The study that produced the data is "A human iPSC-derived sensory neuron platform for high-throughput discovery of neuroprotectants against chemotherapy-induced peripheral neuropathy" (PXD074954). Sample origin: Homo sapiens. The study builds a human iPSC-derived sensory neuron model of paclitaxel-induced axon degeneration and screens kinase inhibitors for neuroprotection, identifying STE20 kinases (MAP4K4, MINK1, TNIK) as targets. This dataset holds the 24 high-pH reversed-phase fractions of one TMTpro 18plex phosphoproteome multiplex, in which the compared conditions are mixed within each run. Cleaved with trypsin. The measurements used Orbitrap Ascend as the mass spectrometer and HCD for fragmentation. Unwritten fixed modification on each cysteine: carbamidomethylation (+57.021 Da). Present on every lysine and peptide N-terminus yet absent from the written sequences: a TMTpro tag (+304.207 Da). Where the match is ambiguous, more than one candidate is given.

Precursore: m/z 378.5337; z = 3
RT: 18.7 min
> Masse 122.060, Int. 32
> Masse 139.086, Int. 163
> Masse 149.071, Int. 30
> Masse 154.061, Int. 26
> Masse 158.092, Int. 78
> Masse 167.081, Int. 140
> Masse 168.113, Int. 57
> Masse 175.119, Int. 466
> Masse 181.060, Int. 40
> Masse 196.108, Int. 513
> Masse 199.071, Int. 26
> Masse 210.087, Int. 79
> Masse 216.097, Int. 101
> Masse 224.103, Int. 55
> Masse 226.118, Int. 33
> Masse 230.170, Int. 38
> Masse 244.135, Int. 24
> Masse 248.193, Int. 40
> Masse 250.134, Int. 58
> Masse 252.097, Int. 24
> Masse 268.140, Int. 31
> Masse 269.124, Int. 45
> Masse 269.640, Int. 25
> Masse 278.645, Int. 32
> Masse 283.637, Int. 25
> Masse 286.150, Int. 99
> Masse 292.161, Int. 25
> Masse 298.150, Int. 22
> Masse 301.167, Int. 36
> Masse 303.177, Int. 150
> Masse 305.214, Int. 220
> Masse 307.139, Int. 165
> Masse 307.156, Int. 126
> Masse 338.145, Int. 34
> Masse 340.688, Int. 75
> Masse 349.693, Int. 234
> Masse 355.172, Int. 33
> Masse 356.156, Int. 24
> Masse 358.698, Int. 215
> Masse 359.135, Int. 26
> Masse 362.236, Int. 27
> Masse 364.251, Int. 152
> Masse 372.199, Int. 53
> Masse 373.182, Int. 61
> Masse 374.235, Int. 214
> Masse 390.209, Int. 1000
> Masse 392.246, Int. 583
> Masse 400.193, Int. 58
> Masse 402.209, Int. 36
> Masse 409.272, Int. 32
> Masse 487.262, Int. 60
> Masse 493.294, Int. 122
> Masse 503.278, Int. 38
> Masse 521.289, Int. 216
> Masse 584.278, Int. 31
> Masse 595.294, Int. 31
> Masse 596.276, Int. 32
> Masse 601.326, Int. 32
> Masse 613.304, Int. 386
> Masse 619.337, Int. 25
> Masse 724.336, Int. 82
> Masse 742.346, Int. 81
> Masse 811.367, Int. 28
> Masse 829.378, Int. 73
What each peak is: [(175.12, "y1+"), (303.18, "y2+"), (390.21, "y3+"), (487.26, "y4+"), (244.14, "y4++"), (278.65, "y5++"), (613.30, "y6+"), (307.16, "y6++"), (742.35, "y7+"), (392.25, "b1+"), (521.29, "b2+"), (158.09, "y1-NH3+"), (286.15, "y2-NH3+"), (372.20, "y3-H2O+"), (373.18, "y3-NH3+"), (269.64, "y5-H2O++"), (595.29, "y6-H2O+"), (596.28, "y6-NH3+"), (298.15, "y6-H2O++"), (724.34, "y7-H2O+"), (503.28, "b2-H2O+"), (364.25, "a1+"), (493.29, "a2+"), (139.09, "int S(-h2o)P-CO"), (149.07, "int S(-h2o)P-H2O"), (167.08, "int S(-h2o)P"), (216.10, "int SQ"), (224.10, "int GS(-h2o)P"), (305.21, "tag ion")]
Call: SEGS(-h2o)PSQR (0.90)
PTMs: dehydration on S4
Chemical formula: C40[13C]7H77N13[15N]2O17
Intensity explained: 65%
Backbone bonds with an ion: 7 of 7
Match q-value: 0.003
Protein: Mitogen-activated protein kinase kinase kinase kinase 4 (MAP4K4, O95819)
Protein positions: 712-719
Neutral mass: 1132.579 Da